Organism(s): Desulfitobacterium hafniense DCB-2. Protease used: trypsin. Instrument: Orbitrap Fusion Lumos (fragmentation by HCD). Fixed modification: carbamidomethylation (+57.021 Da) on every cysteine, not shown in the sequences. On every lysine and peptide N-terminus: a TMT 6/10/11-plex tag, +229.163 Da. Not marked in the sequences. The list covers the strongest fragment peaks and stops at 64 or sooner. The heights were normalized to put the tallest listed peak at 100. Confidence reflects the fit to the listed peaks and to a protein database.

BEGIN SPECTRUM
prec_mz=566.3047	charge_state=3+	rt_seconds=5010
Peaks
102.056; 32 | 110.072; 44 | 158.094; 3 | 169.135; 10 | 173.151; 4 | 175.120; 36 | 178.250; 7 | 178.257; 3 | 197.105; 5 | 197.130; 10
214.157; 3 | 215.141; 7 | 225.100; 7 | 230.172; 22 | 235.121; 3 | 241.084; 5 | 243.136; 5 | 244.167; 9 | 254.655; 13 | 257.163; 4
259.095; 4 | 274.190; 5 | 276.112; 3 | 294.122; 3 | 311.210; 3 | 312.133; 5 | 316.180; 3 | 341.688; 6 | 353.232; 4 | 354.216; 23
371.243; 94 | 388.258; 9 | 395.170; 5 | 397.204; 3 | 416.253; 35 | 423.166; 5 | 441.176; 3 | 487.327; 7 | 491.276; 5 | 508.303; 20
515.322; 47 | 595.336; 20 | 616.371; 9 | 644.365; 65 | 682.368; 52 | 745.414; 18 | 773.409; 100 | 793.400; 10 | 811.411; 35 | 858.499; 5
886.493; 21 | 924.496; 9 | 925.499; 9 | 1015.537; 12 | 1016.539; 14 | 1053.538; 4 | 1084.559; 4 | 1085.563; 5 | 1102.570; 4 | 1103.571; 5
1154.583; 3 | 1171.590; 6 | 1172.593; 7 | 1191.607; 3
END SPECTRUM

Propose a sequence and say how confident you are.
WVEELESSHPVR (99%)

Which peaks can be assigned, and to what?
102.06 imm E, 110.07 imm H, 158.09 y1-NH3, 169.14 PV-CO internal, 175.12 y1, 197.11 SH-CO internal, 197.13 PV internal, 215.14 EL-CO internal, 225.10 SH internal, 230.17 whole tag, 235.12 HP internal, 241.08 EE-H2O internal, 243.14 EL internal, 254.66 y4 2+, 257.16 y2-NH3, 259.10 EE internal, 274.19 y2, 294.12 SSH-H2O internal, 312.13 SSH internal, 341.69 y6 2+, 353.23 y3-H2O, 354.22 y3-NH3, 371.24 y3, 388.26 a1, 397.20 y7-H2O 2+, 416.25 b1, 441.18 ESSH internal, 487.33 a2, 491.28 y4-NH3, 508.30 y4, 515.32 b2, 595.34 y5, 616.37 a3, 644.37 b3, 682.37 y6, 745.41 a4, 773.41 b4, 793.40 y7-H2O, 811.41 y7, 858.50 a5, 886.49 b5, 924.50 y8, 925.50 y8 M+1, 1015.54 b6, 1016.54 b6 M+1, 1053.54 y9, 1084.56 b7-H2O, 1085.56 b7-H2O M+1, 1102.57 b7, 1171.59 b8-H2O, 1172.59 b8-H2O M+1

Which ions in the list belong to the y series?
y1, y2, y3, y4, y5, y6, y7, y8 and y9.

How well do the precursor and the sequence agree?
The expected m/z is 566.3001, making the error +8.2 ppm.

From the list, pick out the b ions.
b1, b2, b3, b4, b5, b6 and b7.

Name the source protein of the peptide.
Stage IV sporulation protein A (Dhaf_3378, B8G2P6), residues 250 to 261.